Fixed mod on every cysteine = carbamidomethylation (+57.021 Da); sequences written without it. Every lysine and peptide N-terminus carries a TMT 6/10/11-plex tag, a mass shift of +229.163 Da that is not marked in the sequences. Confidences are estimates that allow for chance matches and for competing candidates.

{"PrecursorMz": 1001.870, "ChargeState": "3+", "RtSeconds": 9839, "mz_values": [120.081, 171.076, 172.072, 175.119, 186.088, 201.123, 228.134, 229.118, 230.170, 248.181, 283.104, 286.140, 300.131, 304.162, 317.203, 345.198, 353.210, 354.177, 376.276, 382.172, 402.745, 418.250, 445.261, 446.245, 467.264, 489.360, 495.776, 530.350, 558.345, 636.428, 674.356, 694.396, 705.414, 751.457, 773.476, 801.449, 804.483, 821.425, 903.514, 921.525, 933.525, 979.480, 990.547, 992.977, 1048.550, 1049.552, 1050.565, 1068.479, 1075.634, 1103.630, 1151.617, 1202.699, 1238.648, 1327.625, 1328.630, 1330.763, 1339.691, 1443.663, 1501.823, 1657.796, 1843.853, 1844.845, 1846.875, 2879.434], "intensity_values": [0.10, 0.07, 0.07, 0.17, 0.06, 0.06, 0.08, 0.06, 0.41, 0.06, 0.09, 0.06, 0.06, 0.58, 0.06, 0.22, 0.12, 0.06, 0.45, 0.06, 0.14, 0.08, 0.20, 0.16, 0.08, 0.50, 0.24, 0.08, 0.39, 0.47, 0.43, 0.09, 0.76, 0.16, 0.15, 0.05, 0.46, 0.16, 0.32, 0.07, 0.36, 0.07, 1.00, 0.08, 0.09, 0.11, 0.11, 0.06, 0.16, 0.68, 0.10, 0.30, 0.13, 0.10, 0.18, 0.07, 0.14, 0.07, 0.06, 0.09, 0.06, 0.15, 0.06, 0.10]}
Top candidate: SQLFVEGLVQGNVTSTESM[Oxidation]DFLK
P(correct): 90%
PTMs: oxidation on M19 | Chemical formula: C127[13C]8H217N29[15N]2O43S | Protein match: Nardilysin (NRDC, O43847) | Location: 853-875 | Taxon: Homo sapiens | Observed mass: 3002.588 Da | Residues the ladder does not order: G11-N12, V13-M19
Assignments: 376.276 -> y1, 489.360 -> y2, 636.428 -> y3, 751.457 -> y4, 317.203 -> b1, 445.261 -> b2, 558.345 -> b3, 705.414 -> b4, 804.483 -> b5, 933.525 -> b6, 990.547 -> b7, 1103.630 -> b8, 1202.699 -> b9, 1330.763 -> b10, 1501.823 -> b12, 921.525 -> y6-CH4SO, 1050.565 -> y7-CH4SO, 1151.617 -> y8-CH4SO, 1238.648 -> y9-CH4SO, 1339.691 -> y10-CH4SO, 530.350 -> a3, 1075.634 -> a8, 172.072 -> int GN, 186.088 -> int QG, 201.123 -> int VT, 228.134 -> int VQ, 229.118 -> int VE, 286.140 -> int VEG, 300.131 -> int QGN, 120.081 -> Imm-F, 230.170 -> intact tag
Likely co-fragmented peptide: DTIDFLNYTVNGDER (2+), giving 175.119 -> y1, 304.162 -> y2, 446.245 -> b2, 674.356 -> b4, 821.425 -> b5, 1048.550 -> b7, 1327.625 -> y11

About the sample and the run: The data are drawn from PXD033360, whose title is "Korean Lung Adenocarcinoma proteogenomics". The sample analysed here came from Homo sapiens. The protease used was trypsin. Recorded with HCD fragmentation (instrument: Q Exactive).